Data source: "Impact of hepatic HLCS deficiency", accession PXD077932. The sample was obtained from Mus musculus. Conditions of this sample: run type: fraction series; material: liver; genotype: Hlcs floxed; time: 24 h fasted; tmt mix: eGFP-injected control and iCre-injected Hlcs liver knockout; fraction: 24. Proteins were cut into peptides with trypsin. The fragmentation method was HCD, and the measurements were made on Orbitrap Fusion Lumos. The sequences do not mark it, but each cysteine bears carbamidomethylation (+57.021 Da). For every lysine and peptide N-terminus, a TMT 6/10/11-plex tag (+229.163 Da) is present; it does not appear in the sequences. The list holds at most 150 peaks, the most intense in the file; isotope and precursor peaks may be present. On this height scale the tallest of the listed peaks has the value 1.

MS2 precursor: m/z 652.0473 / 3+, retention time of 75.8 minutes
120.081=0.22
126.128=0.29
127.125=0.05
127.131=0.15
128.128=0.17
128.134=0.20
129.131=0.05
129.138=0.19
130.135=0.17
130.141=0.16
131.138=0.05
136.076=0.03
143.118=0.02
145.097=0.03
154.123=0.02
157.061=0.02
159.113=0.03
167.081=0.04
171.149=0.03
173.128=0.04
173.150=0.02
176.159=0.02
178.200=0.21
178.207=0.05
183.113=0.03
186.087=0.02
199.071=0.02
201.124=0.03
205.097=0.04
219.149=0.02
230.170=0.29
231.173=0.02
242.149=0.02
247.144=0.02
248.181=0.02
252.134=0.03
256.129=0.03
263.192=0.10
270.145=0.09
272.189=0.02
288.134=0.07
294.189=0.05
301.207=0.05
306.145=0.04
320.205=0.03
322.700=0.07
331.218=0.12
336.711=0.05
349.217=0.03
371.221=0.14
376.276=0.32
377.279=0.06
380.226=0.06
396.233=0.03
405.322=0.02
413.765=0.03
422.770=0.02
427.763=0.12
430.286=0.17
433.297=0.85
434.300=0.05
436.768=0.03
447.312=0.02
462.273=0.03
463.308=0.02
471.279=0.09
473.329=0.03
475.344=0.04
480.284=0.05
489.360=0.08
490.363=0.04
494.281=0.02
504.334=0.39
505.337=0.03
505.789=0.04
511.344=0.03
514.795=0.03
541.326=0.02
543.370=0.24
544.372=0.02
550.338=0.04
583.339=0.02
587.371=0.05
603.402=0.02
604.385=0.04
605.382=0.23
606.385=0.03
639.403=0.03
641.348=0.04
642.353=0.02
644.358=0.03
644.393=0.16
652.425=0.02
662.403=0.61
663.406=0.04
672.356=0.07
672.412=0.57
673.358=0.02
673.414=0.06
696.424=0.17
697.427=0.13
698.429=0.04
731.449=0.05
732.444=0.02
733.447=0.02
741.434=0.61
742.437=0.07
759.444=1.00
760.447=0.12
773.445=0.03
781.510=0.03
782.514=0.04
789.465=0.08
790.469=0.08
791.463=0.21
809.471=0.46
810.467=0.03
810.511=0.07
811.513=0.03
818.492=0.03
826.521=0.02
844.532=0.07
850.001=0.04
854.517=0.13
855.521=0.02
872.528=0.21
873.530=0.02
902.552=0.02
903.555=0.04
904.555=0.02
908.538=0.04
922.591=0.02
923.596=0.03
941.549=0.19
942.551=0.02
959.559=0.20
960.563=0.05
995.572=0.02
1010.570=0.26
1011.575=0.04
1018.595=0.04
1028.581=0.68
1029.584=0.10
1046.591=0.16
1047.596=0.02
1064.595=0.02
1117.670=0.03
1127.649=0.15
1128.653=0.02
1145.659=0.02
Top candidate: TVLESISSVFGTAGK, probability 0.99
Elemental formula: C82[13C]8H150N18[15N]2O27 | Precursor error: +0.6 ppm | Protein: 24-hydroxycholesterol 7-alpha-hydroxylase (Cyp39a1, Q9JKJ9) | Protein's organism: Mus musculus | Precursor neutral mass: 1953.120 Da | Stretches of unproven order: none
Fragment matches: b5 759.444, y2 433.297, b8-H2O 1028.581, y5 662.403, b5-H2O 741.434, b4 672.412, y6 809.471, y3 504.334, y1 376.276, reporter 126.128, tag ion 230.170, b3 543.370, y4 605.382, F immonium 120.081, y6-H2O 791.463, b6 872.528, reporter 128.134, b7 959.559, b7-H2O 941.549, reporter 129.138, reporter 130.135, reporter 128.128, b2 430.286, b8 1046.591, reporter 130.141, y5-H2O 644.393, reporter 127.131, b9-H2O 1127.649, b6-H2O 854.517, b5+i 760.447, b1 331.218, b8-H2O+i 1029.584, a6 844.532, y5-H2O²⁺ 322.700, internal-FGT-H2O 288.134, b5-H2O+i 742.437, y1+i 377.279, b4+i 673.414, reporter 131.138, b7+i 960.563, a5 731.449, reporter 129.131, y2+i 434.300, y4-H2O 587.371, y4-H2O²⁺ 294.189, reporter 127.125, internal-SI-CO 173.128, a8 1018.595, y5+i 663.406, internal-FGT 306.145, y7 908.538, internal-FG 205.097, y3+i 505.337, a9 1117.670, y6+i 810.467, internal-SI 201.124, y6-H2O²⁺ 396.233, internal-SI-H2O 183.113, y4+i 606.385, b6+i 873.530, b3+i 544.372, internal-VF-CO 219.149, b9 1145.659, b6-H2O+i 855.521, y9-H2O 1064.595, b7-H2O+i 942.551, y8 995.572, b9-H2O+i 1128.653, b8+i 1047.596, tag ion+i 231.173, internal-VF 247.144